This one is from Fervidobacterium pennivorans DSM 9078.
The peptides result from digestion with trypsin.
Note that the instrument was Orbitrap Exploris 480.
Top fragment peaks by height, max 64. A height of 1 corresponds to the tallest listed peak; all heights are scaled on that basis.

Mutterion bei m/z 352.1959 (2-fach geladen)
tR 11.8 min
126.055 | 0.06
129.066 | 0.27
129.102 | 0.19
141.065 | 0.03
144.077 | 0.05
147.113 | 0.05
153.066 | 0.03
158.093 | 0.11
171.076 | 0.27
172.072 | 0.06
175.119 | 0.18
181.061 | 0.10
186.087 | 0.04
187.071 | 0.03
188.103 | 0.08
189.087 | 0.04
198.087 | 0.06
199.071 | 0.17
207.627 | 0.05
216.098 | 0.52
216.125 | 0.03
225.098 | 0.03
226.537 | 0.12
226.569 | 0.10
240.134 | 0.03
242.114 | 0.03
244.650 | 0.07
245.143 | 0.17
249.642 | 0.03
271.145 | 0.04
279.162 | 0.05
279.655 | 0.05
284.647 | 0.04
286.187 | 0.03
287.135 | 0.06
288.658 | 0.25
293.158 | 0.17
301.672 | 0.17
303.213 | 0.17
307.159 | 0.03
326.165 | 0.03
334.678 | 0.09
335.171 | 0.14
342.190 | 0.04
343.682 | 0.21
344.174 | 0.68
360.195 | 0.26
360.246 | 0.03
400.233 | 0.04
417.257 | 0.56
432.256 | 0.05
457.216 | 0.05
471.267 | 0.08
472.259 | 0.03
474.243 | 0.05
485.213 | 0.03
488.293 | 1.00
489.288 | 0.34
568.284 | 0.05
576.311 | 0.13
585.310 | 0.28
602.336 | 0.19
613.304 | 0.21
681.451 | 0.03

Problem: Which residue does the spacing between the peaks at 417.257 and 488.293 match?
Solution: They sit 71.036 apart, and that matches alanine (A) (residue mass 71.037).

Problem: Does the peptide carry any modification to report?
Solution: Negative.

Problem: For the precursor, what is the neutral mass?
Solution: By the relation M = (m/z − 1.00728) × 2, M is 702.377 Da.

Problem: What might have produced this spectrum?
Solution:
  TNAGGRK - very high

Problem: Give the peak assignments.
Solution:
- int. AG, 129.07
- y1-H2O, 129.10
- y1, 147.11
- int. NA-CO, 158.09
- int. NA, 186.09
- a2, 188.10
- b2-H2O, 198.09
- b2-NH3, 199.07
- b2, 216.10
- y5++, 244.65
- y2-NH3, 286.19
- b3, 287.14
- y6-NH3++, 293.16
- y6++, 301.67
- y2, 303.21
- int. AGGR, 342.19
- prec-NH3++, 343.68
- y4-NH3, 400.23
- y4, 417.26
- y5-NH3, 471.27
- y5, 488.29
- y6-NH3, 585.31
- y6, 602.34

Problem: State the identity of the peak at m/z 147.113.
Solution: At m/z 147.113: y1, corresponding to the last residue (K), charge 1+.